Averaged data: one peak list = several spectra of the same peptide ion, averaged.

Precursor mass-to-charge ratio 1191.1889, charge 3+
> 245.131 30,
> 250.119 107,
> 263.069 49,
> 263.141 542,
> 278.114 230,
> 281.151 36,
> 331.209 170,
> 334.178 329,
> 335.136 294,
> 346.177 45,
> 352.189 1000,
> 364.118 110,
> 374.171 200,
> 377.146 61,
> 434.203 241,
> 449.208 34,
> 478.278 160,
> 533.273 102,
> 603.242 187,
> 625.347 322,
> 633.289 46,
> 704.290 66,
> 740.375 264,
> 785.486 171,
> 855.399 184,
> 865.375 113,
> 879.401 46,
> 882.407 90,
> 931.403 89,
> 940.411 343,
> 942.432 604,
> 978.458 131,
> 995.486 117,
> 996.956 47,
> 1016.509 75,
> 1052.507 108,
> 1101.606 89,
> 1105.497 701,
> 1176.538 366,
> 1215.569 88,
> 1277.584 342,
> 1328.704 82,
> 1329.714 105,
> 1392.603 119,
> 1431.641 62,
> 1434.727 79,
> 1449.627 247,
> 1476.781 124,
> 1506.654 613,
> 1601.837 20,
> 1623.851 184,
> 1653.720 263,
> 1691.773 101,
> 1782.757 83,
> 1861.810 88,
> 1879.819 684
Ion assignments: 263.069: DM[+15.9949] internal, 263.141: VY internal, 331.209: y3, 334.178: LGY internal, 364.118: TDM[+15.9949] internal, 374.171: PEF internal, 377.146: FGGD internal, 449.208: VYDA internal, 478.278: y4, 603.242: PEFGGD internal, 625.347: y5, 740.375: y6, 855.399: y7, 865.375: b8-H2O, 931.403: y17-H2O^2, 940.411: y17^2, 942.432: y8, 978.458: b9-H2O, 996.956: y18^2, 1105.497: y9, 1176.538: y10, 1277.584: y11, 1392.603: y12, 1449.627: y13, 1506.654: y14, 1653.720: y15, 1782.757: y16, 1861.810: y17-H2O, 1879.819: y17
Interpretation: N[+0.9840]YGVVYDALGYTDM[+15.9949]LPEFGGDTAYSDDFFVGR
Estimated confidence: almost certain
Competing matches: none found
PTMs: deamidation on N1 and oxidation on M14
Formula: C162H223N35O55S
Monoisotopic mass: 3570.5449 Da

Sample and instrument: The sample was sourced from Escherichia coli. The fragmentation method was HCD.